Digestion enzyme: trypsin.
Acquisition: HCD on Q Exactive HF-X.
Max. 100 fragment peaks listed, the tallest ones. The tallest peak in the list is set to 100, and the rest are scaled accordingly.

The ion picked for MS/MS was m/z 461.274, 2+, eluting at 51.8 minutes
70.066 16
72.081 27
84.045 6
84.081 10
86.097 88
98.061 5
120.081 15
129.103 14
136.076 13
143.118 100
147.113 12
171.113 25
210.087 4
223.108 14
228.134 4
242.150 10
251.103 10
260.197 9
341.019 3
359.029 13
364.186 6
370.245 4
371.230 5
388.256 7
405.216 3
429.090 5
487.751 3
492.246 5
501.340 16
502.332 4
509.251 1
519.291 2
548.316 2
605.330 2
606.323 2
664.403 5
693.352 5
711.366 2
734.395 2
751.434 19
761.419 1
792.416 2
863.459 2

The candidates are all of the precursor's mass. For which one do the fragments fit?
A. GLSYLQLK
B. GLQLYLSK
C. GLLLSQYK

Answer A: GLSYLQLK.

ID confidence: 0.99
Identified fragments:
mz,ion
84.045,imm Q-NH3
84.081,imm K-NH3
86.097,imm L/I
129.103,y1-H2O
136.076,imm Y
143.118,a2
147.113,y1
171.113,b2
223.108,int SY-CO
242.150,int LQ
251.103,int SY
260.197,y2
364.186,int LSY
370.245,y3-H2O
371.230,y3-NH3
388.256,y3
405.216,int YLQ
492.246,int SYLQ
501.340,y4
664.403,y5
751.434,y6
Looks chimeric with: KKPAGPSVSELIVQAVSSSKER, charge 5, m/z 460.26; its peaks: y4 519.291, y5 606.323, y6 693.352, y7 792.416, y8 863.459